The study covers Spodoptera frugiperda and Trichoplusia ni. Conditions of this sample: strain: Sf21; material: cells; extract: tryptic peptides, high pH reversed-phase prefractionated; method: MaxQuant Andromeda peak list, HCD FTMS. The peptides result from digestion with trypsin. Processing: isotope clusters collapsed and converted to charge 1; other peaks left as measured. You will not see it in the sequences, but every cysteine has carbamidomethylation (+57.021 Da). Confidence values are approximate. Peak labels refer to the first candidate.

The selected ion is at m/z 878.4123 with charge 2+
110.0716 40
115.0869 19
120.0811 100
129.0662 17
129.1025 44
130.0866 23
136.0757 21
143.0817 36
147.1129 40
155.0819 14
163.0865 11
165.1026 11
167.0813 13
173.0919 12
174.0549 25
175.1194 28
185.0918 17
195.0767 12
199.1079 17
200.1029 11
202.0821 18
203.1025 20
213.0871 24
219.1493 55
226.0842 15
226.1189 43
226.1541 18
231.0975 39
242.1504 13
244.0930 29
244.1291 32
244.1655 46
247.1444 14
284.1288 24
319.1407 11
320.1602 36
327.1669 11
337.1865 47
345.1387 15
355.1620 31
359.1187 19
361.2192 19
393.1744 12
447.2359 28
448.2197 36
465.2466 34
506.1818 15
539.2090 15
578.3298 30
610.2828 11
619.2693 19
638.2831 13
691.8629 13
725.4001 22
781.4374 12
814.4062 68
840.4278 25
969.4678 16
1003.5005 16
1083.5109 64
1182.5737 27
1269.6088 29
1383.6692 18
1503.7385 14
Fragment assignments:
y1 147.1129
y2 337.1865
y3 465.2466
y4 578.3298
y5 725.4001
y6 840.4278
y7 969.4678
y8 1083.5109
y9 1182.5737
y10 1269.6088
y11 1383.6692
b2 143.0817
b3 244.1291
y1-H2O 129.1025
y1-NH3 130.0866
y2-NH3 320.1602
y3-H2O 447.2359
y3-NH3 448.2197
b3-H2O 226.1189
b4-H2O 355.1620
a2 115.0869
int AT-H2O 155.0819
int AT 173.0919
int NS 202.0821
int TE-CO 203.1025
int TE-H2O 213.0871
int EN-H2O 226.0842
int TE 231.0975
int LQ 242.1504
int EN 244.0930
int QW(+3.99) 319.1407
int TEN 345.1387
int NED 359.1187
imm F 120.0811
Plausible peptides:
1. AATENSVNEDFLQW(+3.99)K [high]
Chemical formula: C76H114N20O28
Theoretical neutral mass: 1754.8111 Da
Matched intensity: 62%
Cleavages seen: 13 of 14
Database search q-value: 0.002
Observed mass: 1754.810 Da